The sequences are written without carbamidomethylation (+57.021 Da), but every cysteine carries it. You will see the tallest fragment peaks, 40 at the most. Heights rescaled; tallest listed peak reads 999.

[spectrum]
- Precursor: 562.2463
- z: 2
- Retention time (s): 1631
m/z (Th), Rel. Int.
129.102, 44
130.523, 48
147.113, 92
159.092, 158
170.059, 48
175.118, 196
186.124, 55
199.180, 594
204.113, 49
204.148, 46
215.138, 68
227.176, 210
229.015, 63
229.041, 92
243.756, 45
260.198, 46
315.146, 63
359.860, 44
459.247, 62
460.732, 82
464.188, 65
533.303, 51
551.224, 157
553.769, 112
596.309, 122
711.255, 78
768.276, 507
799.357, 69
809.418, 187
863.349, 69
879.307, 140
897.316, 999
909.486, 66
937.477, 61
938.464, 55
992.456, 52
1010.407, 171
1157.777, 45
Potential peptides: {"LLEGCSCER": 0.99}
Modifications: only the fixed ones | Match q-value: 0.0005 | Protein: Ras-specific guanine nucleotide-releasing factor 2 (RASGRF2, O14827)
Interpreted peaks: y7 = 897.316, a2 = 199.180, y6 = 768.276, b2 = 227.176, y1 = 175.118, y8 = 1010.407, y4 = 551.224, y7-18 = 879.307, y5 = 711.255, y3 = 464.188

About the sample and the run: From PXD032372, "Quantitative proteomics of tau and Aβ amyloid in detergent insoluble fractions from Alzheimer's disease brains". The sample originates from Homo sapiens. The sample: material: frontal cortex; clinical group: Alzheimer's disease. Digestion protease: trypsin. Spectra were recorded on Orbitrap Eclipse using HCD fragmentation.